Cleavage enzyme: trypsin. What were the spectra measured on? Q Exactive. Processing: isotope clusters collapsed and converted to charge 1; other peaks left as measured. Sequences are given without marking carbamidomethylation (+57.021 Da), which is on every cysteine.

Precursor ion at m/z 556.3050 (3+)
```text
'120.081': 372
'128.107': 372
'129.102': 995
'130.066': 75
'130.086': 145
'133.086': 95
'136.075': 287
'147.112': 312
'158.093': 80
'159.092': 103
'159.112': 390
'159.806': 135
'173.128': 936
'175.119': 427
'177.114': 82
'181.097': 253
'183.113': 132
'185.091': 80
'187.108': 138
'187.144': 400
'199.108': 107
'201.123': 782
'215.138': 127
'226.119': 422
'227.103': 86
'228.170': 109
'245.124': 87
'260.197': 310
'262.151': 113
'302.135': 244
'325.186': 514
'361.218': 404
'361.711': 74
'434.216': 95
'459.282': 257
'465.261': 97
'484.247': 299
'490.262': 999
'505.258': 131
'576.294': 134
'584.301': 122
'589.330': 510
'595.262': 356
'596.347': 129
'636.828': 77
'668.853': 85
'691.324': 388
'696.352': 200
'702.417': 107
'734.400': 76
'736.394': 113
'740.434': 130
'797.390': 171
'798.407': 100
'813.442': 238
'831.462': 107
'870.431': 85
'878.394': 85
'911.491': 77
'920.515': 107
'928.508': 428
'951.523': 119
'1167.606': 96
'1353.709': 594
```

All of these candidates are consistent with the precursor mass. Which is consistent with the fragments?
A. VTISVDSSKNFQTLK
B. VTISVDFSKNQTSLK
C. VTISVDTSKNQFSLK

C fits best. The matched b and y ions number 6 for A, 6 for B and 8 for C.

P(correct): 99%
Labelled peaks:
  120.081 imm. F
  129.102 y1-H2O+
  130.086 y1-NH3+
  147.112 y1+
  173.128 a2+
  183.113 b2-H2O+
  201.123 b2+
  260.197 y2+
  302.135 internal SVD
  584.301 y10++
  736.394 y6+
  951.523 y8+
  1167.606 y10+
  1353.709 y12+